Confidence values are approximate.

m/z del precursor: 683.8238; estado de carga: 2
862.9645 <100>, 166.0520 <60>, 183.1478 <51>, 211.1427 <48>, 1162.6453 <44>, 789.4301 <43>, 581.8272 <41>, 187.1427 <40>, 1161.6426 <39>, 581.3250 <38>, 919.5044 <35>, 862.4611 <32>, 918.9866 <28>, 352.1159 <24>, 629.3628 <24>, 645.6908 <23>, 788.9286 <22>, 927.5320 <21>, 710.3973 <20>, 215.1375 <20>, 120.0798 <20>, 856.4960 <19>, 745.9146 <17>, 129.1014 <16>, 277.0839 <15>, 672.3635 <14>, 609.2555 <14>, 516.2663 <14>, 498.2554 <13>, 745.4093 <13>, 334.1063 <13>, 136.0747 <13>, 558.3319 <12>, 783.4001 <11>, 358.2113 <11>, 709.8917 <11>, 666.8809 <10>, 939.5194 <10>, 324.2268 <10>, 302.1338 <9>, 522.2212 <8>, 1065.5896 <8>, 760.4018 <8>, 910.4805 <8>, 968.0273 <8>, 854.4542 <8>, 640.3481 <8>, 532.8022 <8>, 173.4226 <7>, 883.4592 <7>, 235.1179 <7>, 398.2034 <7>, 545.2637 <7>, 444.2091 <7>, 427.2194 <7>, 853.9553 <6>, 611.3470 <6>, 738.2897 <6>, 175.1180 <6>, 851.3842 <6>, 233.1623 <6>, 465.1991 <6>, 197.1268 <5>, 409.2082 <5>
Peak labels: 166.0520 = y1 | 352.1159 = y3 | 465.1991 = y4 | 522.2212 = y5 | 609.2555 = y6 | 738.2897 = y7 | 851.3842 = y8 | 215.1375 = b2 | 516.2663 = b5 | 629.3628 = b6 | 277.0839 = y2-H2O | 334.1063 = y3-H2O | 197.1268 = b2-H2O | 427.2194 = b4-H2O | 498.2554 = b5-H2O | 611.3470 = b6-H2O | 187.1427 = a2 | 302.1338 = int. TEA
Match: TLTEAIESGLGEM[+15.9949] - 99%
Theoretical neutral mass: 1365.6334 Da
Intensity explained: 25%
Protein match: HPr family phosphocarrier protein (WMQ36_17140, A0ABV1D8I3)
Protein positions: 76-88
Observed mass: 1365.633 Da
Residues the ladder does not order: T1-L2, T3-A5, G11-E12
Likely interfering peptide: LPIFSASGLPHANLAAQIAR, charge 3, m/z 683.05; its peaks: 175.1180 = y1 | 211.1427 = b2 | 324.2268 = b3 | 558.3319 = y5 | 856.4960 = y8 | 927.5320 = y9 | 1161.6426 = y11

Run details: The sample: material: cell lysate; treatment: vehicle (DMSO); time: 4 h. Enzyme used for proteolysis: trypsin. Measured on Orbitrap Fusion.